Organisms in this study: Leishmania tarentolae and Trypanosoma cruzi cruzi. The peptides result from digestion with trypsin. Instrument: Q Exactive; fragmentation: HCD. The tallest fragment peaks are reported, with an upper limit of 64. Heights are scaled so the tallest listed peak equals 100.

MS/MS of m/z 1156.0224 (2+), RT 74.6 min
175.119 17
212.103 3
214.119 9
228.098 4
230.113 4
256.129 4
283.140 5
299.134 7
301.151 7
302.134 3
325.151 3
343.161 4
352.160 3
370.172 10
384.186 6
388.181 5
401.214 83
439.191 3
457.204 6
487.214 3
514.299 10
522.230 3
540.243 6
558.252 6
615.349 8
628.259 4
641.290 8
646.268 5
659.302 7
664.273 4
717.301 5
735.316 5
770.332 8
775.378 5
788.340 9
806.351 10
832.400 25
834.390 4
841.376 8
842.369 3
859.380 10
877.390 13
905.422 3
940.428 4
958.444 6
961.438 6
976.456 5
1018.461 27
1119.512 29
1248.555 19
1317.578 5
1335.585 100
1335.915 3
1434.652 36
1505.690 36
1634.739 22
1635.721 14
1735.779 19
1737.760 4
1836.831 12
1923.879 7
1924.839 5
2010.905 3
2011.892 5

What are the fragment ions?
{"y(1)": 175.119, "y(3)": 401.214, "y(4)": 514.299, "y(5)": 615.349, "y(6)": 775.378, "y(7)": 832.400, "y(8)": 961.438, "y(9)": 1018.461, "y(10)": 1119.512, "y(11)": 1248.555, "y(12)": 1335.585, "y(13)": 1434.652, "y(14)": 1505.690, "y(15)": 1634.739, "y(16)": 1735.779, "y(17)": 1836.831, "y(19)": 2010.905, "b(3)": 214.119, "b(4)": 301.151, "b(5)": 388.181, "b(9)": 806.351, "b(10)": 877.390, "b(11)": 976.456, "y(3)-NH3": 384.186, "y(12)-H2O": 1317.578, "b(4)-H2O": 283.140, "b(5)-H2O": 370.172, "b(6)-H2O": 457.204, "b(7)-H2O": 558.252, "b(8)-H2O": 659.302, "b(9)-H2O": 788.340, "b(10)-H2O": 859.380, "b(11)-H2O": 958.444, "int. AAS-H2O": 212.103, "int. AAS": 230.113, "int. TEA": 302.134, "y(19) 13C": 2011.892}

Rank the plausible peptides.
AAASSSTTEAVSETGEGC[Carbamidomethyl]TLPER
Posterior probability: 99%

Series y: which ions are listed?
y1, y3, y4, y5, y6, y7, y8, y9, y10, y11, y12, y13, y14, y15, y16, y17 and y19.